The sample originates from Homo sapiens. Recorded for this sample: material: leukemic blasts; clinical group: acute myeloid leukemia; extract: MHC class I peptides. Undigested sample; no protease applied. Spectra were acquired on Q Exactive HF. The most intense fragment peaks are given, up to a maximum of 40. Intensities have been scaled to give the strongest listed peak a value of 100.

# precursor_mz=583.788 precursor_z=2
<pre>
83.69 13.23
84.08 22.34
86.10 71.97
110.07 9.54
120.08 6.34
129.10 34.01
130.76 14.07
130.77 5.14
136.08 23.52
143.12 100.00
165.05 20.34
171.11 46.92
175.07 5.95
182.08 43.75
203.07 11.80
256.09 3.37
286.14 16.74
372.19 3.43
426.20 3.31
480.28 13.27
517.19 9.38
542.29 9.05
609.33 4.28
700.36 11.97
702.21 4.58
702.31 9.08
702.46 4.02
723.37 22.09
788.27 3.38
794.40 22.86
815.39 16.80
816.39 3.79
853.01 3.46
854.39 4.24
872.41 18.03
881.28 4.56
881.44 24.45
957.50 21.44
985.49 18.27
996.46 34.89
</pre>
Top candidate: GLDSANEKGLY (confidence 99%)
Molecular formula: C50H79N13O19 | Cleavages seen: 9 of 10 | Measured neutral mass: 1165.561 Da | Order not shown by the fragments: G1-L2
Explained peaks: 84.08 -> imm K-17; 86.10 -> imm L/I; 136.08 -> imm Y; 143.12 -> a2; 171.11 -> b2; 175.07 -> internal DS-28; 182.08 -> y1; 203.07 -> internal DS; 286.14 -> b3; 372.19 -> internal NEK; 426.20 -> b5-18; 480.28 -> y4; 609.33 -> y5; 723.37 -> y6; 794.40 -> y7; 815.39 -> b8; 872.41 -> b9; 881.44 -> y8; 957.50 -> a10; 985.49 -> b10; 996.46 -> y9